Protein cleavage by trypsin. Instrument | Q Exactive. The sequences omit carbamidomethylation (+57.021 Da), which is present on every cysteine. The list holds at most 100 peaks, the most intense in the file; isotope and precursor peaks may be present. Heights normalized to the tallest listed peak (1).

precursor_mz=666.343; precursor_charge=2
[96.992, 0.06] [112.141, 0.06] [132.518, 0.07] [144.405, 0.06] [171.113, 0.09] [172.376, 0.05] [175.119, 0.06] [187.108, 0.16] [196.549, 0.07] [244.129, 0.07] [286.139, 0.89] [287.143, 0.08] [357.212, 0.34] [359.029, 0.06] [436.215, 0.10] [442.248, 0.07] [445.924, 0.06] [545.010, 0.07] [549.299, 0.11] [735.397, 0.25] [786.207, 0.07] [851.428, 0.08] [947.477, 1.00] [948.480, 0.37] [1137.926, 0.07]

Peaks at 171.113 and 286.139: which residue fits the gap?
The observed gap, 115.026, agrees with the residue mass of aspartate (D), 115.027.

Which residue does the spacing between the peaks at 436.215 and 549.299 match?
Taking the difference yields 113.084, in agreement with leucine or isoleucine (L/I), residue mass 113.084.

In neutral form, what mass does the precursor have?
Multiplying (m/z − 1.00728) by 2 gives a neutral mass of 1330.671 Da.

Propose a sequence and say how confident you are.
LGDVPDSVLSSSR
How sure: confident, 99%
Also possible: none

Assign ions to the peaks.
* 171.113 = b2
* 175.119 = y1
* 187.108 = internal SV
* 286.139 = b3
* 287.143 = b3 isotope
* 436.215 = y4
* 549.299 = y5
* 735.397 = y7
* 947.477 = y9
* 948.480 = y9 isotope

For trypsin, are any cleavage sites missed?
No missed sites.

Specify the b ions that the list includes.
b2 and b3.